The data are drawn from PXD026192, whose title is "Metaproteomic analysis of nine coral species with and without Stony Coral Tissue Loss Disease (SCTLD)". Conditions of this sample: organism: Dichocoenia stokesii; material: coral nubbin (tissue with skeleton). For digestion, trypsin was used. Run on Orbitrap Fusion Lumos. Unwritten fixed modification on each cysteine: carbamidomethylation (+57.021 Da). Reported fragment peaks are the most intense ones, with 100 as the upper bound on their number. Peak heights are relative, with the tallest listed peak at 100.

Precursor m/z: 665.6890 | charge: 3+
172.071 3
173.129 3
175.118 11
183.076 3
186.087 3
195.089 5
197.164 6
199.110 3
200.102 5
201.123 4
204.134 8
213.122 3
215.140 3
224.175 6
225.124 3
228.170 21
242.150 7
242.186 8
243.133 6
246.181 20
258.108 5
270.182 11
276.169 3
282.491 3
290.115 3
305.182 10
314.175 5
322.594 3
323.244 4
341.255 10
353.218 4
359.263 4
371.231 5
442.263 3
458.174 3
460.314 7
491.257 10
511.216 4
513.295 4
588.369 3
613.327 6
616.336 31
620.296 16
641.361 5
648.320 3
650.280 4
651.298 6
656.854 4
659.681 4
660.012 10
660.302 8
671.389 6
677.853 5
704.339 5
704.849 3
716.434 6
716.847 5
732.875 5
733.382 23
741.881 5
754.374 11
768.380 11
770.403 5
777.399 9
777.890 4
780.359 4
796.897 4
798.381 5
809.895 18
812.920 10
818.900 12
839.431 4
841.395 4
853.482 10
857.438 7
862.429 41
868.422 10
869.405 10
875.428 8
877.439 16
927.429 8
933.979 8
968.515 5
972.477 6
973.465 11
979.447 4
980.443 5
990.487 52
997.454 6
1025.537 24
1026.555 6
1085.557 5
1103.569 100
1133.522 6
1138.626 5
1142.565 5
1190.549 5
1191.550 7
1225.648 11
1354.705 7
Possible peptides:
- KLEAAQESIGDHQQTIVK: 99%
Mods: none
Formula: C85H143N25O30
Theoretical neutral mass: 1994.0433 Da
Error: +1.0 ppm
Explained intensity: 40%
Bond coverage: 16 of 17
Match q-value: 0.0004
Measured neutral mass: 1994.045 Da
Order not fixed by the main ion series: V17-K18
Annotated peaks: 246.181 (y2), 359.263 (y3), 460.314 (y4), 588.369 (y5), 716.434 (y6), 853.482 (y7), 968.515 (y8), 1025.537 (y9), 1138.626 (y10), 1225.648 (y11), 613.327 (y11 2+), 1354.705 (y12), 677.853 (y12 2+), 741.881 (y13 2+), 777.399 (y14 2+), 812.920 (y15 2+), 877.439 (y16 2+), 933.979 (y17 2+), 242.186 (b2), 371.231 (b3), 442.263 (b4), 513.295 (b5), 641.361 (b6), 770.403 (b7), 857.438 (b8), 1142.565 (b11), 704.339 (b13 2+), 768.380 (b14 2+), 818.900 (b15 2+), 875.428 (b16 2+), 228.170 (y2-H2O), 341.255 (y3-H2O), 732.875 (y13-H2O 2+), 733.382 (y13-NH3 2+), 868.422 (y16-H2O 2+), 224.175 (b2-H2O), 353.218 (b3-H2O), 213.122 (b4-NH3 2+), 839.431 (b8-H2O), 809.895 (b15-H2O 2+), 659.681 (p-H2O 3+), 660.012 (p-NH3 3+)